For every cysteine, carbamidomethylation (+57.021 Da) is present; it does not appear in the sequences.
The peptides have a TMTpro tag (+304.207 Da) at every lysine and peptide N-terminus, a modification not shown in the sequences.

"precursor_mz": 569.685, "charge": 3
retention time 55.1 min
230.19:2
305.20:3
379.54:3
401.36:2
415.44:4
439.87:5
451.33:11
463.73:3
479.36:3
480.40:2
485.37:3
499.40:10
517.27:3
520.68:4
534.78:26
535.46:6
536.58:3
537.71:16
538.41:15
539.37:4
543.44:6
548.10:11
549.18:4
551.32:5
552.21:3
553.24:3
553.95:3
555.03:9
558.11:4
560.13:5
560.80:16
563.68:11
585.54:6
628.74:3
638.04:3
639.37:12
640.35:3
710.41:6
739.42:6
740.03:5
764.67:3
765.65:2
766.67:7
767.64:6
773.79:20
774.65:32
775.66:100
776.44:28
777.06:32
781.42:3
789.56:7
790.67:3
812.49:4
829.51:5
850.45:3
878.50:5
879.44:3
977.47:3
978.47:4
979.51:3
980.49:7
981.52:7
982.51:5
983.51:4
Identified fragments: [(439.87, "y6++"), (451.33, "y1"), (499.40, "b7++"), (534.78, "b8++"), (538.41, "y2"), (539.37, "y2 M+1"), (563.68, "p-H2O+++"), (639.37, "y3"), (640.35, "y3 M+1"), (710.41, "y4"), (781.42, "y5"), (829.51, "b5"), (878.50, "y6"), (879.44, "y6 M+1")]
Assignment: RVPTAPAATSK 99%
PTMs: only the fixed ones
Calculated mass: 1706.0336 Da
Backbone bonds with an ion: 6 of 10
Source protein: G2/mitotic-specific cyclin-B1 (CCNB1, P14635)
Protein positions: 26-36
Taxon: Homo sapiens
Order taken from the database: R1-A5

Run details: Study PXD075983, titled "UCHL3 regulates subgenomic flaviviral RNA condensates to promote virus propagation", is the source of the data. The sample originates from Homo sapiens. Recorded for this sample: strain: HEK293; material: streptavidin pulldown of cell lysate; extract: biotinylated proteins (BASU proximity labelling, streptavidin enrichment); mixed conditions: ZIKV sfRNA-BoxB or control RNA motif, Zika virus or mock infection. Proteolytic enzyme: trypsin. Mass spectrometer Q Exactive HF, fragmentation CID. Low-resolution MS/MS; allow 0.5 m/z on fragment masses.